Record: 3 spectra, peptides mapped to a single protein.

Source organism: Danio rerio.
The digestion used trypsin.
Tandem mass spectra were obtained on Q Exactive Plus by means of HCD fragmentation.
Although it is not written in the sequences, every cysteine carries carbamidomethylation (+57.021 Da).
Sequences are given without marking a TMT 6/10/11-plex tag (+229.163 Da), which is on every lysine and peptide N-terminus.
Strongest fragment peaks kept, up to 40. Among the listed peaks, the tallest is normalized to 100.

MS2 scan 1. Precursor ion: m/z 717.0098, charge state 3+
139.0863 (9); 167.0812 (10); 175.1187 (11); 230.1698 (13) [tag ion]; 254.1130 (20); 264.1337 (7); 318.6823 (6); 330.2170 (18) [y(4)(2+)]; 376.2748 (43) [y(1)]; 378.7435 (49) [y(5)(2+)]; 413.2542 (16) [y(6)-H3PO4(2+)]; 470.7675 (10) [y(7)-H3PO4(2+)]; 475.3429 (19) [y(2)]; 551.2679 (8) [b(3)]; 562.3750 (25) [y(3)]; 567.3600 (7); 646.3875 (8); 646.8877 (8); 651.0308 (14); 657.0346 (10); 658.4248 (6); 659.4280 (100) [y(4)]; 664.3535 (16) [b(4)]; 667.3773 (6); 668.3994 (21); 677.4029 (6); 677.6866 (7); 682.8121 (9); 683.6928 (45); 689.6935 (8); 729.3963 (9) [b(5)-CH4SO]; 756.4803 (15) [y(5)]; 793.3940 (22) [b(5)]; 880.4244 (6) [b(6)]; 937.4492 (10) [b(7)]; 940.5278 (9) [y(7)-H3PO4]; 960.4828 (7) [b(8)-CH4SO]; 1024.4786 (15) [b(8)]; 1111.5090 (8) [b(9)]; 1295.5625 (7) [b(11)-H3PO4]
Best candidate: SM[Oxidation]SIESGSSDS[Phospho]PPSVK 99%

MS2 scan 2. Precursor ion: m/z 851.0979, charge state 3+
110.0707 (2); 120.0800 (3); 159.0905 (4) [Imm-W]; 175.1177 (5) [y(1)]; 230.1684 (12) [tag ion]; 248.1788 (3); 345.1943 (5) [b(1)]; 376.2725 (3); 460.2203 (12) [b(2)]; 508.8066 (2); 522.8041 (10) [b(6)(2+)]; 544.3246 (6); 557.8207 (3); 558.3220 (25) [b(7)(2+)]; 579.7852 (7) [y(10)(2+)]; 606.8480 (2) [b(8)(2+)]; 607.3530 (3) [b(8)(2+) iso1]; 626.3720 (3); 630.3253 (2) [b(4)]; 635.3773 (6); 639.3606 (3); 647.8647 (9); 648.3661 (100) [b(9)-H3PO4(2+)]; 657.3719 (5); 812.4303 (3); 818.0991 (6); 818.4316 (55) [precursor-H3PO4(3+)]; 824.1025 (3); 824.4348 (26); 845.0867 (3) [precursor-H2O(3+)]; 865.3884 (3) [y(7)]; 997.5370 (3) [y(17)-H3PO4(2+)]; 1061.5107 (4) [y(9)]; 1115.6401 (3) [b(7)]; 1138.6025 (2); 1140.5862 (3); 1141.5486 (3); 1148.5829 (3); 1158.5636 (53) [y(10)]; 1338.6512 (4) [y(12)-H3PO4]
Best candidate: DDGLGKAPT[Phospho]PPVSQAWMSR 99%

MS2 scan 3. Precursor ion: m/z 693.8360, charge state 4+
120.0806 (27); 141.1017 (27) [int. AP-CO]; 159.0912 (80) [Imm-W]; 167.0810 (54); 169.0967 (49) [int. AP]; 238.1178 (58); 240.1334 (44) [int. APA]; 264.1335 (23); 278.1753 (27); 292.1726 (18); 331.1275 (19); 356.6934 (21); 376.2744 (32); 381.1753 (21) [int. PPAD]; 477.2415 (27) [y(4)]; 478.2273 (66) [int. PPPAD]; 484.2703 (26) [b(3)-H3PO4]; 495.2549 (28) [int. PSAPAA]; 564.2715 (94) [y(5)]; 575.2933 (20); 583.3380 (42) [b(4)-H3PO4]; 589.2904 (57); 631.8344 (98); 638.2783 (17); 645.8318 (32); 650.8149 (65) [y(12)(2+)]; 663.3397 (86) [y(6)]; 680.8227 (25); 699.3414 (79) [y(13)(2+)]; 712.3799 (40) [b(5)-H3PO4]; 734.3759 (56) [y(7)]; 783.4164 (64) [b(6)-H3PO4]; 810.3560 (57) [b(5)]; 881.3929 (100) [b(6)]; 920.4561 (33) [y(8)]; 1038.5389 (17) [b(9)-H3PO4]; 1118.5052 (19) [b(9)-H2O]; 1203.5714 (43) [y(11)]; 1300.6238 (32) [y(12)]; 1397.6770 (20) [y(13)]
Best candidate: GQS[Phospho]VEAPSAPAAPPPADWAVSQSSR 99%

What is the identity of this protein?
Intersectin-1 (itsn1, A0A8M2BIP7).